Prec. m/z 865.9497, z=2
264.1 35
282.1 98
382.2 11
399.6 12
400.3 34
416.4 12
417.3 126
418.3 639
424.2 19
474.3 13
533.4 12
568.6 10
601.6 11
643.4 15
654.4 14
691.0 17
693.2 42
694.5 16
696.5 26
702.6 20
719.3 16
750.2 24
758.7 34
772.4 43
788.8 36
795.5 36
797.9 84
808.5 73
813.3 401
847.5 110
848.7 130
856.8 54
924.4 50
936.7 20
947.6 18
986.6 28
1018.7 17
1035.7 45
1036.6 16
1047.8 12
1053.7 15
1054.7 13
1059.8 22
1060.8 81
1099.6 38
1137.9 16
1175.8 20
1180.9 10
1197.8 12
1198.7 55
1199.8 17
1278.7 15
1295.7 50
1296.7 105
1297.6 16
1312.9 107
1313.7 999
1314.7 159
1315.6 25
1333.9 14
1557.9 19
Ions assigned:
m/z 418.3: y3+
m/z 696.5: y5+
m/z 795.5: y6+
m/z 924.4: y7+
m/z 1060.8: y8+
m/z 1175.8: y9+
m/z 808.5: y13++
m/z 1035.7: b9+
m/z 1198.7: b10+
m/z 1313.7: b11+
m/z 400.3: y3-H2O+
m/z 750.2: y12-H2O++
m/z 1295.7: b11-H2O+
m/z 1296.7: b11-NH3+
m/z 1036.6: b9+ 13C
m/z 1199.8: b10+ 13C
m/z 1297.6: b11-NH3+ 13C
m/z 1314.7: b11+ 13C
Likeliest peptide: DVLNNDK(+8)EVYDPR(+10)K(+8) (99%)
Molecular formula: C55[13C]18H117N13[15N]8O26
Calculated mass: 1729.8845 Da
Mass error: +0.2 ppm
Share of listed intensity explained: 58%
Backbone bonds with an ion: 8 of 13
From protein: Fructose-bisphosphate aldolase (fba, P67477)
Residues: 246-259
Protein's organism: Staphylococcus aureus
Measured neutral mass: 1729.885 Da

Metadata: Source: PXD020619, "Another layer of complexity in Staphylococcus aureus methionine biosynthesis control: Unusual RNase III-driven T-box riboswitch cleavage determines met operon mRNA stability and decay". Origin (species): Staphylococcus aureus subsp. aureus str. Newman. Sample conditions: strain: Newman; material: cells; medium: chemically defined medium without methionine; treatment: methionine addition after methionine deprivation; dose: 10 mM methionine. Proteins were proteolysed with trypsin. Fragment tolerance: 0.5 m/z.